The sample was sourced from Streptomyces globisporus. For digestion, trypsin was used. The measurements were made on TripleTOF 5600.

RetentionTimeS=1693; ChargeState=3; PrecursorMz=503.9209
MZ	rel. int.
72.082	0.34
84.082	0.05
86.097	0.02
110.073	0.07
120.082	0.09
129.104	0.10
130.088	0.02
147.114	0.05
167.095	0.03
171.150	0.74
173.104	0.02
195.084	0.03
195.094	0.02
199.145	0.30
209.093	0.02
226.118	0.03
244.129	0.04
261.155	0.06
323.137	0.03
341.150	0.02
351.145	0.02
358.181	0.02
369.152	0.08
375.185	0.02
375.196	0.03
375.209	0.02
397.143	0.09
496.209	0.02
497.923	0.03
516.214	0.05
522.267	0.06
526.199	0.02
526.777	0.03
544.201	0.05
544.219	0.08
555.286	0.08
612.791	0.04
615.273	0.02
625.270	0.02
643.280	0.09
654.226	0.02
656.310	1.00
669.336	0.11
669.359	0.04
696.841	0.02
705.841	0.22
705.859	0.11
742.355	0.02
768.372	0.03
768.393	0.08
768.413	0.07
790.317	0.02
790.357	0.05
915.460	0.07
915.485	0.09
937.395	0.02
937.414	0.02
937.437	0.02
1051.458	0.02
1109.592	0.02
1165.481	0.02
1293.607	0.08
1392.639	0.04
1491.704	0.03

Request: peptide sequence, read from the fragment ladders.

The precursor sits at m/z 503.9209 with charge 3+, so the neutral mass is 1508.741 Da.

For the y series, read from the C-terminus and start from water plus a proton (19.018):
y1 147.114: +128.096 = K
y2 261.155: +114.041 = N
y3 375.196: +114.041 = N
y4 522.267: +147.071 = F
y5 669.336: +147.069 = F
y6 768.413: +99.077 = V
How far from the last y ion to MH+? 741.34 = a gap, not read here

Reading from the N-terminal end, the b series starts at a proton (1.007):
b2 199.145: +198.138 = possibly V + V
b? 742.355: +543.210 = a gap, not read here

Partial sequence: <gap 198.138><gap 543.210>VFFNNK.

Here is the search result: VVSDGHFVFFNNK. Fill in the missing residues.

198.138 = VV (calculated 198.137)
543.210 = SDGHF (calculated 543.208)
The whole peptide comes to 1508.741 Da, against 1508.741 measured.

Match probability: 0.99
Marked peaks: 147.114 [y1], 261.155 [y2], 375.196 [y3], 522.267 [y4], 669.336 [y5], 768.413 [y6], 915.460 [y7], 526.777 [y8²⁺], 555.286 [y9²⁺], 612.791 [y10²⁺], 656.310 [y11²⁺], 705.841 [y12²⁺], 199.145 [b2], 742.355 [b7], 129.104 [y1-H2O], 130.088 [y1-NH3], 244.129 [y2-NH3], 1293.607 [y11-H2O], 696.841 [y12-H2O²⁺], 171.150 [a2], 497.923 [prec-H2O³⁺], 72.082 [imm. V], 84.082 [imm. K-NH3], 110.073 [imm. H], 120.082 [imm. F]